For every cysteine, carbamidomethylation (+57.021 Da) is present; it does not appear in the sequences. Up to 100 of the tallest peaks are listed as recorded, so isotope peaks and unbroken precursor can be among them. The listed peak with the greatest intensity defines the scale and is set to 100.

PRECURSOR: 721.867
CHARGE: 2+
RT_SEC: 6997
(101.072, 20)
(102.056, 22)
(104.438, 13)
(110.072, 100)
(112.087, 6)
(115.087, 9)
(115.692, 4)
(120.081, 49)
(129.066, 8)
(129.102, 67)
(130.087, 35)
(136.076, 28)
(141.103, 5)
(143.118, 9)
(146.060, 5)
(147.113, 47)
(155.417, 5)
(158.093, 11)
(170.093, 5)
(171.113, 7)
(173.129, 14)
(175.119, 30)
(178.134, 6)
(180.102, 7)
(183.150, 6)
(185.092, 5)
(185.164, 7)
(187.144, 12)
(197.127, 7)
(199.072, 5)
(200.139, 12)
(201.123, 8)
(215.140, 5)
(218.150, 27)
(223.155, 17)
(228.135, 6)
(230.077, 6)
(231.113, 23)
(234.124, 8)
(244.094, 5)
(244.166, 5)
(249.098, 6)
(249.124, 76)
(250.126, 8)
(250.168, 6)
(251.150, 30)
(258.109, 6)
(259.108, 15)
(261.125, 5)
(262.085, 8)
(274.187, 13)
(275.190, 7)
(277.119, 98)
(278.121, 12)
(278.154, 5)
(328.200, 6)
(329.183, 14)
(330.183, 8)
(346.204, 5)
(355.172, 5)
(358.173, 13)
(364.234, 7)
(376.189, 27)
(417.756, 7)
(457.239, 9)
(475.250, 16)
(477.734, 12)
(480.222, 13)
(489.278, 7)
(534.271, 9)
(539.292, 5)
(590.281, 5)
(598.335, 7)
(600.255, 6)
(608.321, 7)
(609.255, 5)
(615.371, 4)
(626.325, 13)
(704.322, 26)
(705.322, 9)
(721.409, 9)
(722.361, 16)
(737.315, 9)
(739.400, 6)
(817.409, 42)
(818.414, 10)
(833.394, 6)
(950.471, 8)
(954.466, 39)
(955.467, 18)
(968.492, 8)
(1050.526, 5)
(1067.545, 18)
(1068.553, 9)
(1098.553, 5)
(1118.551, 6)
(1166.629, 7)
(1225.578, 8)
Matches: {"EFVLHLNDEQAK": "99%"}
Modified residues: none; Formula: C64H99N17O21; Explained intensity: 72%; Protein's organism: Bordetella bronchiseptica; Order not fixed by the main ion series: E1-F2
Identified fragments: 110.072 [H immonium]; 277.119 [b2]; 249.124 [a2]; 129.102 [y1-H2O]; 120.081 [F immonium]; 147.113 [y1]; 817.409 [y7]; 954.466 [y8]; 130.087 [y1-NH3]; 251.150 [int. LH]; 376.189 [b3]; 218.150 [y2]; 704.322 [y6]; 102.056 [a1]; 101.072 [Q immonium]; 955.467 [y8 13C]; 1067.545 [y9]; 223.155 [int. LH-CO]; 475.250 [y4]; 259.108 [b2-H2O]; 329.183 [y3-NH3]; 626.325 [b5]; 480.222 [int. HLND]; 358.173 [b3-H2O]; 477.734 [y8^2]; 278.121 [b2 13C]; 200.139 [y2-H2O]; 818.414 [y7 13C]; 534.271 [y9^2]; 705.322 [y6 13C]; 1068.553 [y9 13C]; 457.239 [y4-H2O]; 1225.578 [b10]; 250.126 [a2 13C]; 201.123 [y2-NH3]; 968.492 [b8]; 950.471 [b8-H2O]; 598.335 [a5]; 608.321 [b5-H2O]; 1166.629 [y10]; 364.234 [int. LHL]; 489.278 [b4]; 230.077 [int. ND]; 228.135 [int. LN]; 739.400 [b6]; 328.200 [y3-H2O]; 258.109 [int. EQ]; 346.204 [y3]; 1050.526 [y9-NH3]; 590.281 [y5]

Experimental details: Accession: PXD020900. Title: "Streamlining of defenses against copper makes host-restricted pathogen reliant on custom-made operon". The origin of the sample is Bordetella bronchiseptica. Experimental condition: material: cells; medium: Stainer-Scholte medium. Digestion enzyme: trypsin. Data acquired on Q Exactive.